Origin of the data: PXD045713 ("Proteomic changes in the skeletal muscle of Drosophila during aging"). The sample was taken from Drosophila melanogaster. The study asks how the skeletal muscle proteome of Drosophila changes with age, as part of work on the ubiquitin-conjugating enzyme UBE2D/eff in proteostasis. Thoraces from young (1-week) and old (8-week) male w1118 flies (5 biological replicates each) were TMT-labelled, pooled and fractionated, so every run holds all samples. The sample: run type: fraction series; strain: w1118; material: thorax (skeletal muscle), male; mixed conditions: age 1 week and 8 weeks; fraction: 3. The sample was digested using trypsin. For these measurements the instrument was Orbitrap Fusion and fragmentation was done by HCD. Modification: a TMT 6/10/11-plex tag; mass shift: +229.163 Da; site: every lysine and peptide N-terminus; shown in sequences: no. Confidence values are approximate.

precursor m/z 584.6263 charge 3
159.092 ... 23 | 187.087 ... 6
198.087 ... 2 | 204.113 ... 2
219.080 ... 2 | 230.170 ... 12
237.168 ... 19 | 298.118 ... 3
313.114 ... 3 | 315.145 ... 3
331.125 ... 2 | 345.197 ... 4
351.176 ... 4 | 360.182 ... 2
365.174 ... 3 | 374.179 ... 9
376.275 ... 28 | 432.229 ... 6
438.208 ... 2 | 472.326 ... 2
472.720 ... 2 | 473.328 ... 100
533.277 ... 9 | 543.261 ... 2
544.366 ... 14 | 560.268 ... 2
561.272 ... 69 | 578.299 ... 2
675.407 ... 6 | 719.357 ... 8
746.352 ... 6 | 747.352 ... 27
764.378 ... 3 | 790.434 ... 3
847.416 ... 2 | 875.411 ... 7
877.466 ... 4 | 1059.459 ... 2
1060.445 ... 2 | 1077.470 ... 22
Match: DSEWQSDMAPK
Chance of being right: 0.99
Molecular formula: C70[13C]8H120N16[15N]2O25S; Calculated monoisotopic mass: 1750.8602 Da; Precursor mass error: -1.8 ppm; Matched intensity: 88%; Organism: Drosophila melanogaster; Precursor neutral mass: 1750.857 Da; Order taken from the database: none
Peak labels: y_1 = 376.275 | y_2 = 473.328 | y_2++ = 237.168 | y_3 = 544.366 | y_4 = 675.407 | y_5 = 790.434 | y_6 = 877.466 | b_1 = 345.197 | b_2 = 432.229 | b_3 = 561.272 | b_4 = 747.352 | b_5 = 875.411 | b_7 = 1077.470 | b_3-H2O = 543.261 | b_7-H2O = 1059.459 | b_7-NH3 = 1060.445 | a_3 = 533.277 | a_4 = 719.357 | a_5 = 847.416 | internal QSD-H2O = 313.114 | internal WQ = 315.145 | internal QSD = 331.125 | Imm-W = 159.092 | cleaved tag = 230.170